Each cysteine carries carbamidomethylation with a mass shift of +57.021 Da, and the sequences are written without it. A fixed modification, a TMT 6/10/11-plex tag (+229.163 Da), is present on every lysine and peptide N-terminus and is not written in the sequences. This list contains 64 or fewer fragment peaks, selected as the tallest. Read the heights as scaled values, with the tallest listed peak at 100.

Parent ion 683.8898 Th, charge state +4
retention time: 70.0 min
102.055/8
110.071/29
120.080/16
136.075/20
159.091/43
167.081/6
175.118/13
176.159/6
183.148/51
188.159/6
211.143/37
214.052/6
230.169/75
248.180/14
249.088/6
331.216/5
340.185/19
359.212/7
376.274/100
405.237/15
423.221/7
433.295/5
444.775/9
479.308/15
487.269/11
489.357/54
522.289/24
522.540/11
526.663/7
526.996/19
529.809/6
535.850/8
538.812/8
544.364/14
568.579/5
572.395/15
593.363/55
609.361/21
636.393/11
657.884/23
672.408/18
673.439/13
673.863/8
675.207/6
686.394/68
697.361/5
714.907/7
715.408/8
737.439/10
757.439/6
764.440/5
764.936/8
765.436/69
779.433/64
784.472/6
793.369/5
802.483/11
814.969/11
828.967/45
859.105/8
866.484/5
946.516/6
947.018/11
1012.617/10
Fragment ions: y_1 +K = 376.274; y_2 +I = 489.357; y_3 +M[Oxidation] = 636.393; y_4 +T = 737.439; y_5 +E = 866.484; y_7^2 +PL = 538.812; b_1 +E = 359.212; b_2 +Q = 487.269; b_4^2 +IK = 479.308; b_5^2 +L = 535.850; b_6^2 +D = 593.363; b_7^2 +E = 657.884; b_8^2 +G = 686.394; b_9^2 +W = 779.433; b_10^2 +V = 828.967; y_3-64 = 572.395; y_4-64 = 673.439; y_5-64 = 802.483; y_7-64 = 1012.617; y_7-18^2 = 529.809; a_1 = 331.216; int PL-28 = 183.148; int PL = 211.143; int TM[Oxidation] = 249.088; int PLE = 340.185; imm E = 102.055; imm W = 159.091; whole tag = 230.169
Top candidate: EQIKLDEGWVPLETM[Oxidation]IK
Probability correct: 0.99
Runners-up: -
Chemical formula: C116[13C]12H209N24[15N]3O35S; Precursor error: -5.0 ppm; Explained intensity: 64%; Protein match: Lupus La protein homolog (Ssb, P32067); Taxon: Mus musculus

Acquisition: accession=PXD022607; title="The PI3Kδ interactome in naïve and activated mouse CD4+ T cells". Taxon: Mus musculus. Experimental condition: material: CD4+ T cell blasts; extract: streptavidin affinity purification; mixed: p110δ-AviTag vs control pull-down, unstimulated vs TCR-stimulated. Digestion protease: trypsin. The instrument in this experiment was Q Exactive Plus; ions were fragmented by HCD.